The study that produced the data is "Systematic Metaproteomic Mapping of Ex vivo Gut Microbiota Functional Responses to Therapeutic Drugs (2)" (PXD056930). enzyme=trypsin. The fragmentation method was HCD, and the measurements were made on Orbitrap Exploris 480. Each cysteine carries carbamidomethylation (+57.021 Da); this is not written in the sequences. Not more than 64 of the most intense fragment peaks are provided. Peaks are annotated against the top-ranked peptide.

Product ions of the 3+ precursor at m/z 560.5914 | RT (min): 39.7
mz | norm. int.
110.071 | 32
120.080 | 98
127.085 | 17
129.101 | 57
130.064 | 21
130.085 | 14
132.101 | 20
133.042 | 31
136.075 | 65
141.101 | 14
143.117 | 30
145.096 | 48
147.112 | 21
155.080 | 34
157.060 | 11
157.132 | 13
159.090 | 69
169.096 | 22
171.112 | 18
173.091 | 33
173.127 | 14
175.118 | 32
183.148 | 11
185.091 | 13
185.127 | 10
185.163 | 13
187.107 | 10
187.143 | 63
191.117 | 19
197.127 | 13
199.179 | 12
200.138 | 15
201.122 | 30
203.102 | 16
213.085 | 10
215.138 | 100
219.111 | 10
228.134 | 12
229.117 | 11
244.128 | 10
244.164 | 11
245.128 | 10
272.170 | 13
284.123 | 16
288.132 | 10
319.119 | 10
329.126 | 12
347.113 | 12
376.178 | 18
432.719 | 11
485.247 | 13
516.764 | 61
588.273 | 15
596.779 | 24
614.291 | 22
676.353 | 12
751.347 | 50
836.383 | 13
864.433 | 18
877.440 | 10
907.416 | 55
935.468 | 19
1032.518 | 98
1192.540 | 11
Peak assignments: y8 (1032.52) | immonium F (120.08) | immonium W (159.09) | immonium Y (136.08) | y8^2+ (516.76) | y5 (751.35) | a2 (145.10) | b2-18 (155.08) | b2 (173.09) | immonium H (110.07) | y1 (175.12) | immonium C(cam) (133.04) | y9^2+ (596.78) | y4 (614.29) | internal-PA (169.10) | y7 (935.47) | y6 (864.43) | y5^2+ (376.18) | b3-18 (284.12) | internal-PA-28 (141.10) | y3 (485.25) | internal-AI-28 (157.13) | internal-CPA (329.13) | internal-WC (347.11) | y9 (1192.54) | y6^2+ (432.72) | internal-AI (185.13) | internal-WC-28 (319.12)
Peptide matches:
1. ATEWCPAIHEYFR [very strong]
Mass error: -2.3 ppm; Matched intensity: 55%; Bond coverage: 9 of 12; Measured neutral mass: 1678.752 Da